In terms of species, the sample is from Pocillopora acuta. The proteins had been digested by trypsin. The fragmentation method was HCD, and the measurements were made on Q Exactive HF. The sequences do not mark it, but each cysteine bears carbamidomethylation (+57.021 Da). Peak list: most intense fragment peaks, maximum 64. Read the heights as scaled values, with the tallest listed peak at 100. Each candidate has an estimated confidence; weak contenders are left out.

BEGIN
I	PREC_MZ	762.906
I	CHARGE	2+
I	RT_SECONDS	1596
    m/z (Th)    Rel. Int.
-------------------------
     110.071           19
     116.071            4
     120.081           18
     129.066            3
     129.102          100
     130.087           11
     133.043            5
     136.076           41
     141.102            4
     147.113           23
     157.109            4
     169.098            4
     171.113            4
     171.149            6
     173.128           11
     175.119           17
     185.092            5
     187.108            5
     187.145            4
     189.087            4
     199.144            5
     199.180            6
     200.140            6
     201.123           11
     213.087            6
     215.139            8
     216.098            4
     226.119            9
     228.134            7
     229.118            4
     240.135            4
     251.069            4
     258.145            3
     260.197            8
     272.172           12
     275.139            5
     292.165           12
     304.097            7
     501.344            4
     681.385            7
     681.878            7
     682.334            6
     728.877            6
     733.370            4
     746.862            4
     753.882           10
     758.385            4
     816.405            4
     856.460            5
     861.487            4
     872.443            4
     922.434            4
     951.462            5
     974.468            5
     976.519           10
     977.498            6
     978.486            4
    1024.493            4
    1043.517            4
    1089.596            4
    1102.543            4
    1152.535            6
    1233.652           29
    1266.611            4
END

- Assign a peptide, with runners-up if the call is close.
  YKGSIDCTVQIIK
Match probability: 99%

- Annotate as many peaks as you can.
    147.113 y(1)
  260.197 y(2)
  501.344 y(4)
  861.487 y(7)
  976.519 y(8)
  1089.596 y(9)
  1233.652 y(11)
  681.385 y(12)(2+)
  292.165 b(2)
  1152.535 b(10)
  129.102 y(1)-H2O
  130.087 y(1)-NH3
  275.139 b(2)-NH3
  240.135 internal GSI-H2O
  258.145 internal GSI
  133.043 imm C(cam)
  136.076 imm Y

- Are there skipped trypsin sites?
  Cleavage was missed after K2, for a total of 1.

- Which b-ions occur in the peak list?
  b2 and b10.

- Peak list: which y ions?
  y1, y2, y4, y7, y8, y9, y11 and y12.